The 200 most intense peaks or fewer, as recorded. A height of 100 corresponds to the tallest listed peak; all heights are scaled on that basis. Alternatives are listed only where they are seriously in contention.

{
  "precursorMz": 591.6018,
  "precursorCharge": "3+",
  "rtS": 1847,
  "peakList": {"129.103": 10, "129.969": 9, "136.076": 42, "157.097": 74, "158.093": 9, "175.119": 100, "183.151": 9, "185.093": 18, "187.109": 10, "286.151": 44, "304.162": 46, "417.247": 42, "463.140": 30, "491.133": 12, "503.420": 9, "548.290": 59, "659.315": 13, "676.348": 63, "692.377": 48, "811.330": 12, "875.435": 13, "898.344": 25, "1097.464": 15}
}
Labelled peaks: y1 (175.119); y2 (304.162); y3 (417.247); y4 (548.290); y5 (676.348); y7 (875.435); b2 (185.093); b10 (1097.464); y1-NH3 (158.093); y2-H2O (286.151); y5-NH3 (659.315); a2 (157.097)
Proposed sequence: SPDDRPDDAQQMLER [99%]
Mods: none; Monoisotopic mass: 1771.7795 Da; Share of listed intensity explained: 70%; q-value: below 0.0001

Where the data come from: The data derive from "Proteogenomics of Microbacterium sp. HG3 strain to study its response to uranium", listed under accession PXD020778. Species sampled: Microbacterium sp. Conditions of this sample: strain: HG3. The proteins underwent trypsin digestion. For these measurements the instrument was Q Exactive HF.